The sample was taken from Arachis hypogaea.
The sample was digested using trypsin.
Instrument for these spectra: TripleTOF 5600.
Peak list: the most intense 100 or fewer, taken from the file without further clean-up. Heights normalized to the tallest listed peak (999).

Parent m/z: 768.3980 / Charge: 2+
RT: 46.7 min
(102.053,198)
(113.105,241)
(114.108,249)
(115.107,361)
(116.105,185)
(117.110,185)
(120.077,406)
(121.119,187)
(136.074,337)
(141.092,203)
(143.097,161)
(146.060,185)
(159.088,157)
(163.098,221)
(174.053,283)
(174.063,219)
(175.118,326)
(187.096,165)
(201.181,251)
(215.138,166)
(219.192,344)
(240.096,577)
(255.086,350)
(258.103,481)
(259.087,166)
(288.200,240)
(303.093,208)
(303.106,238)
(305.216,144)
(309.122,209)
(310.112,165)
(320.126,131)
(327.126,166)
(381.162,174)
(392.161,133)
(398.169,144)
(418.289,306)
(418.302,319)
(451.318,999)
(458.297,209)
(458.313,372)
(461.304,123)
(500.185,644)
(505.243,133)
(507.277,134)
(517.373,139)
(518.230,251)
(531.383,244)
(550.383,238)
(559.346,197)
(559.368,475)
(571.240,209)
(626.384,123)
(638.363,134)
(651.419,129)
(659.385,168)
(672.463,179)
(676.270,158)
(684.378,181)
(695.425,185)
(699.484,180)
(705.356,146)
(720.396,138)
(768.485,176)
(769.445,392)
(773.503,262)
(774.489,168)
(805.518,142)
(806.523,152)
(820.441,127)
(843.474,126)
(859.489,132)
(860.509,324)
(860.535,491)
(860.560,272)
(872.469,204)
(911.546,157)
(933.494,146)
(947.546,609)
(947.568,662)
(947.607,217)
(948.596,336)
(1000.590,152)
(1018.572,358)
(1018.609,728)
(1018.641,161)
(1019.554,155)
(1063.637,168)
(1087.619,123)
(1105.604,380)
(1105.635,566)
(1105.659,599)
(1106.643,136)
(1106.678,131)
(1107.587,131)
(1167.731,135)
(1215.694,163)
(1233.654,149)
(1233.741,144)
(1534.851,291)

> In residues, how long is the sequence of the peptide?
The peptide is 14 residues long.

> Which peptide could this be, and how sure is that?
[+42.0106]-MEQSASSTLTGLLR (99%)

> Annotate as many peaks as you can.
500.185	b4-H2O
947.546	y9
1105.635	y11
458.313	y4
115.107	reporter ion
1018.572	y10
175.118	y1
860.509	y8
114.108	reporter ion
113.105	reporter ion
288.200	y2
303.106	b2
102.053	immonium E
559.346	y5
121.119	reporter ion
116.105	reporter ion
117.110	reporter ion
676.270	b6
1000.590	y10-H2O
1233.654	y12
1106.643	y11+i
843.474	y8-NH3
1087.619	y11-H2O

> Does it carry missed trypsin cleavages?
No site was missed.

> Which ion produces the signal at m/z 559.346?
It is y5 at m/z 559.346: the last 5 residues (TGLLR), charge 1+.